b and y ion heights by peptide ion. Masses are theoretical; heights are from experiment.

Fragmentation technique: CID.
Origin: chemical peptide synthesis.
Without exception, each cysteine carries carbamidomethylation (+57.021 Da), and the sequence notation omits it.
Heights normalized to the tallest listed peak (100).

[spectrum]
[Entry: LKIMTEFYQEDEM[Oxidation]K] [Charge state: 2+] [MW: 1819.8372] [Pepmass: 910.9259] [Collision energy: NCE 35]
1) 294.148=5 y2
2) 355.270=24 b3
3) 423.191=14 y3
4) 486.311=33 b4
5) 538.218=38 y4
6) 553.229=5 y8^2
7) 587.359=14 b5
8) 667.260=43 y5
9) 668.274=29 y10^2
10) 699.834=14 b11^2
11) 716.401=52 b6
12) 733.794=5 y11^2
13) 764.355=10 b12^2
14) 790.336=5 y12^2
15) 795.319=48 y6
16) 837.873=24 b13^2
17) 854.384=38 y13^2
18) 863.470=76 b7
19) 958.382=90 y7
20) 1026.533=52 b8
21) 1105.451=100 y8
22) 1154.591=43 b9
23) 1234.493=67 y9
24) 1283.634=48 b10
25) 1335.541=81 y10
26) 1398.661=57 b11
27) 1466.581=67 y11
28) 1527.704=38 b12
29) 1579.666=71 y12
30) 1674.739=10 b13

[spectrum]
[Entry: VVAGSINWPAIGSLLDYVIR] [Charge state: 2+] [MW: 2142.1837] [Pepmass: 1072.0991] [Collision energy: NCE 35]
1) 387.271=2 y3
2) 527.319=2 b6
3) 550.335=6 y4
4) 610.356=3 y11^2
5) 641.362=5 b7
6) 658.882=2 y12^2
7) 665.362=13 y5
8) 751.922=3 y13^2
9) 778.446=12 y6
10) 808.943=3 y14^2
11) 827.441=19 b8
12) 865.485=3 y15^2
13) 891.530=4 y7
14) 909.001=4 y16^2
15) 924.494=4 b9
16) 937.512=6 y17^2
17) 973.031=13 y18^2
18) 978.562=10 y8
19) 995.531=9 b10
20) 1022.565=2 y19^2
21) 1035.583=43 y9
22) 1108.615=13 b11
23) 1148.667=11 y10
24) 1165.636=2 b12
25) 1219.704=3 y11
26) 1252.668=2 b13
27) 1316.757=100 y12
28) 1365.753=2 b14
29) 1478.837=3 b15
30) 1502.837=16 y13
31) 1593.864=2 b16
32) 1616.880=15 y14
33) 1729.964=3 y15
34) 1855.995=2 b18
35) 1969.079=1 b19

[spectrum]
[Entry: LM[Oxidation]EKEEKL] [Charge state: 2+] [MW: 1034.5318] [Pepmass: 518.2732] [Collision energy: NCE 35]
1) 259.636=2 b4^2
2) 260.197=10 y2
3) 261.127=14 b2
4) 388.678=4 b6^2
5) 389.239=22 y3
6) 390.169=14 b3
7) 452.726=82 b7^2
8) 461.731=100 y7^2
9) 646.377=12 y5
10) 647.307=33 b5
11) 775.420=35 y6
12) 776.349=51 b6
13) 904.444=6 b7
14) 922.455=6 y7

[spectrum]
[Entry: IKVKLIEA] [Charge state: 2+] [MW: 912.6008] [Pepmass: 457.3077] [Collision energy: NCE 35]
1) 219.098=6 y2
2) 242.186=23 b2
3) 332.182=2 y3
4) 341.255=8 b3
5) 348.263=4 b6^2
6) 400.766=25 y7^2
7) 412.784=76 b7^2
8) 445.266=3 y4
9) 469.350=3 b4
10) 573.361=14 y5
11) 582.434=6 b5
12) 672.429=100 y6
13) 695.518=25 b6
14) 800.524=7 y7
15) 824.560=10 b7

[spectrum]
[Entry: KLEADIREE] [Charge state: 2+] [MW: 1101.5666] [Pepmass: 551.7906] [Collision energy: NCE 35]
1) 242.186=9 b2
2) 277.103=1 y2
3) 371.229=10 b3
4) 413.743=5 b7^2
5) 433.204=10 y3
6) 442.266=5 b4
7) 478.264=15 b8^2
8) 487.743=7 y8^2
9) 546.288=34 y4
10) 557.293=53 b5
11) 661.315=22 y5
12) 670.377=4 b6
13) 732.352=43 y6
14) 826.478=3 b7
15) 861.395=100 y7
16) 974.479=86 y8